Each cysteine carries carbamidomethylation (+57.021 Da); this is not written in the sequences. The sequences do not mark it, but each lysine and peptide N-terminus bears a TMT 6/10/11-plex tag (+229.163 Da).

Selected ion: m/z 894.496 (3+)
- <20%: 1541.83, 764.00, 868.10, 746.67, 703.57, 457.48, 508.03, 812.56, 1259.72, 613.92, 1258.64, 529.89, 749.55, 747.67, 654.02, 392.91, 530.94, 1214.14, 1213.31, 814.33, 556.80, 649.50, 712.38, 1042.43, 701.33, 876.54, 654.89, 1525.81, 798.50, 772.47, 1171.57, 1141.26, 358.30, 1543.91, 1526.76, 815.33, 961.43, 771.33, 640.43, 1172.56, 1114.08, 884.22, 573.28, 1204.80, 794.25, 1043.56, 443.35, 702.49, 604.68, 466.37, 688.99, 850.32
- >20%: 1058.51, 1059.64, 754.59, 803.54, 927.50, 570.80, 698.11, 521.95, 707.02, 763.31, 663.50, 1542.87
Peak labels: 573.28: y(5), 701.33: y(6), 814.33: y(7), 961.43: y(8), 1058.51: y(9), 529.89: y(9)++, 1171.57: y(10), 1258.64: y(11), 1541.83: y(14), 771.33: y(14)++, 570.80: b(5)++, 712.38: b(8)++, 812.56: b(10)++, 1141.26: b(16)++, 392.91: b(3)-H3PO4++, 457.48: b(4)-H3PO4++, 1042.43: b(5)-H3PO4, 521.95: b(5)-H3PO4++, 613.92: b(7)-H3PO4++, 663.50: b(8)-H3PO4++, 707.02: b(9)-H3PO4++, 746.67: b(9)-H2O++, 1525.81: b(10)-H3PO4, 763.31: b(10)-H3PO4++, 803.54: b(10)-H2O++, 815.33: y(7) iso1, 1043.56: b(5)-H3PO4 iso1, 1059.64: y(9) iso1, 1172.56: y(10) iso1, 1526.76: b(10)-H3PO4 iso1, 1542.87: y(14) iso1
Leading candidate: QKS(ph)EEPSVSIPFLQTALLR (confidence 0.99)
Formula: C112[13C]8H200N27[15N]2O37P
Calculated monoisotopic mass: 2680.4607 Da
Cleavages seen: 9 of 18
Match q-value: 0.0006
Protein: Centrosomal protein of 170 kDa (CEP170, Q5SW79)
Neutral mass: 2680.466 Da
Order not shown by the fragments: Q1-E5, P6-V8, T15-A16, L17-R19

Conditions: Material from Homo sapiens was analysed. The sample: strain: HEK293T; material: cells; extract: phosphopeptide enrichment (Fe-NTA); fraction: 1. Proteolysis was carried out with trypsin. Fragment spectra were generated by CID and measured on Orbitrap Fusion Lumos. Fragment tolerance: 0.5 m/z.